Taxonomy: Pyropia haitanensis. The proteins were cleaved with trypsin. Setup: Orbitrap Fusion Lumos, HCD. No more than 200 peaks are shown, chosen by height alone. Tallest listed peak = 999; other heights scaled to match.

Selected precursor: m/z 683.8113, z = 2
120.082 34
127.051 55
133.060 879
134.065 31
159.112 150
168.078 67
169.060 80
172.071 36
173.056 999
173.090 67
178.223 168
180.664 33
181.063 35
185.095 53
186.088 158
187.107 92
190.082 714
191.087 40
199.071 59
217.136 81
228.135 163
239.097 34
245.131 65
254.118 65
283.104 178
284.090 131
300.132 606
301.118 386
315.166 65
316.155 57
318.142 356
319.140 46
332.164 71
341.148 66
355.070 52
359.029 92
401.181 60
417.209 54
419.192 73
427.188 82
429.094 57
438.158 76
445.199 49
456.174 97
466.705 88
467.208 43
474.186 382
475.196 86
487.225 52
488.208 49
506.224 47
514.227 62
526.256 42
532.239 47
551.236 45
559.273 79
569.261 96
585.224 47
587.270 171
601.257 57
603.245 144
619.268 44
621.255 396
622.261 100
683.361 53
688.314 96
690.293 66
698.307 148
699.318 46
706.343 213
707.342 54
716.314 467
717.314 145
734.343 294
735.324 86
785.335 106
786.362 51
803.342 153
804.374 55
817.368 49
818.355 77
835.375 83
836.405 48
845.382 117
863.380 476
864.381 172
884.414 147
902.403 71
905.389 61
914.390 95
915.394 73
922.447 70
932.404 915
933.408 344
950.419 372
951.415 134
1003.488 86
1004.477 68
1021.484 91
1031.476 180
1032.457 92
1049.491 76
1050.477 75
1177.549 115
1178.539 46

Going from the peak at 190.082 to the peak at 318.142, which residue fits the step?
Peak-to-peak difference 128.060; matches glutamine (Q), residue mass 128.059.

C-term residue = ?
The residue is asparagine (N).

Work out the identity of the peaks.
imm(F) (120.082), y1 (133.060), y1 isotope (134.065), int. SV-CO (159.112), y2-H2O (172.071), y2-NH3 (173.056), int. PS (185.095), int. QG (186.088), int. SV (187.107), y2 (190.082), y2 isotope (191.087), a2 (217.136), int. VQ (228.135), b2 (245.131), y3-H2O (300.132), y3-NH3 (301.118), int. SVQ (315.166), y3 (318.142), b3 (332.164), b4-H2O (401.181), y4 (417.209), b4 (419.192), int. PSSSD (474.186), y5-NH3 (487.225), b5-H2O (488.208), b5 (506.224), int. PSSSDL (587.270), b6-H2O (603.245), b6 (621.255), b6 isotope (622.261), a7 (706.343), a7 isotope (707.342), b7-H2O (716.314), b7-H2O isotope (717.314), b7 (734.343), b8-H2O (845.382), b8 (863.380), b8 isotope (864.381), b9-H2O (932.404), b9-H2O isotope (933.408), b9 (950.419), b9 isotope (951.415), a10 (1021.484), b10-H2O (1031.476), b10 (1049.491), b11 (1177.549)

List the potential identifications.
* FPSSSDLESVQGN, 0.99